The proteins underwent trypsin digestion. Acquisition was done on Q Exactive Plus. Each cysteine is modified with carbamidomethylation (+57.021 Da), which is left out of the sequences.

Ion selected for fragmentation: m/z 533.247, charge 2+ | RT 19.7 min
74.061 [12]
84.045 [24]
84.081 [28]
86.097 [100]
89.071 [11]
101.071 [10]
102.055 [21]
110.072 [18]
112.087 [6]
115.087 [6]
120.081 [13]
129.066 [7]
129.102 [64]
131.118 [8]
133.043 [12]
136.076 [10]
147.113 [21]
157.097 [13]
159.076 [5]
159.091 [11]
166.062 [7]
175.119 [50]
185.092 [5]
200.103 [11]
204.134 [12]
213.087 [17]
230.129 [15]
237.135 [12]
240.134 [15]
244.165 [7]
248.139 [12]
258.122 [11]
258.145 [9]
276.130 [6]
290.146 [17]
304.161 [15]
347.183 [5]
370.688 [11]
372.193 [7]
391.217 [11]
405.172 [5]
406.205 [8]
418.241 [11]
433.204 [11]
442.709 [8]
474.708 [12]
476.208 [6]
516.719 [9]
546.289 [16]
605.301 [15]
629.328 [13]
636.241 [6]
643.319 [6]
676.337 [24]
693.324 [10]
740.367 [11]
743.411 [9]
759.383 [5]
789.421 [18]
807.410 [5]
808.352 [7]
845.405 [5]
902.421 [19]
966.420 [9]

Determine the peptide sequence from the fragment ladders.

The precursor appears at m/z 533.247 with charge 2+; its neutral mass is 1064.479 Da.

y ladder as read from the C-terminus, with water plus a proton (19.018) as the base:
y1 175.119: +156.101 = R
y2 304.161: +129.042 = E
y3 433.204: +129.043 = E
y4 546.289: +113.085 = L/I
y5 693.324: +147.035 = M(+15.99)
y6 808.352: +115.028 = D
y8 966.420: +158.068 = a gap that could be A + S, or G + T
Whole peptide (MH+) minus the last y ion: 99.07 = V

b series read N-terminus first; origin at a proton (1.007):
b? 157.097: +156.090 = a gap that could be R, or G + V
b? 258.145: +101.048 = T

Between the cleavages of b 157.097 and y 966.420, by the precursor mass: 57.02 = G

Assigned peptide VGTDM(ox)LEER, theoretical mass 1064.481 Da. The masses do not tell L from I, so that choice is not read from the ladders.

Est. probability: 99%
Peaks accounted for:
- 74.061: immonium T
- 84.045: immonium E-H2O
- 86.097: immonium L/I
- 102.055: immonium E
- 112.087: immonium R-NH3
- 129.102: a2+
- 157.097: b2+
- 175.119: y1+
- 240.134: b3-H2O+
- 258.145: b3+
- 304.161: y2+
- 433.204: y3+
- 474.708: y8-H2O++
- 546.289: y4+
- 629.328: y5-CH4SO+
- 693.324: y5+
- 808.352: y6+
- 845.405: y7-CH4SO+
- 902.421: y8-CH4SO+
- 966.420: y8+